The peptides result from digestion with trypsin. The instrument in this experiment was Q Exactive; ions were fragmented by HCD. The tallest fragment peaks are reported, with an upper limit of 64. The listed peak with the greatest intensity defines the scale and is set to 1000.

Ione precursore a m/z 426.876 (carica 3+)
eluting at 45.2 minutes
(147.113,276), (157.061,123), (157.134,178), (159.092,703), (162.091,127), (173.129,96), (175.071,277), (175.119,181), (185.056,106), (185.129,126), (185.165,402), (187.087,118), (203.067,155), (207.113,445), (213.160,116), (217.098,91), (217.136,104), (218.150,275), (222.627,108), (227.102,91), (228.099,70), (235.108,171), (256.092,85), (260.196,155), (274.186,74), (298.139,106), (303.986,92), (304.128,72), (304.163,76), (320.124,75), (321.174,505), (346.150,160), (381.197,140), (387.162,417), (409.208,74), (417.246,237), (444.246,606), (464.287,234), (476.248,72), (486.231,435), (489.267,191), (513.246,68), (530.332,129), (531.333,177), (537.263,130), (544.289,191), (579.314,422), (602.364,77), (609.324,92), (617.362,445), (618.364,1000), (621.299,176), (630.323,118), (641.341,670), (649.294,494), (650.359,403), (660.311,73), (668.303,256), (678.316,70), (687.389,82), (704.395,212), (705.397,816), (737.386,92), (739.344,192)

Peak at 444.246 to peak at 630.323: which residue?
The gap comes to 186.077. The residue that fits is tryptophan (W), residue mass 186.079.

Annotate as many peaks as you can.
147.11,y1 +K
218.15,y2 +A
444.25,y4 +PE
222.63,y4 2+
630.32,y5 +W
387.16,b3 +RDD
486.23,b4 +V
649.29,b5 +Y
235.11,b4-NH3 2+
621.30,a5
298.14,int. PEA
159.09,Imm-W

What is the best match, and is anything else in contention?
1. RDDVYWPEAK (99%)
Probably co-isolated: IAMGAFDK/2 at m/z 426.72, with b2 185.13, y3 409.21, y5 537.26, y6 668.30, y7 739.34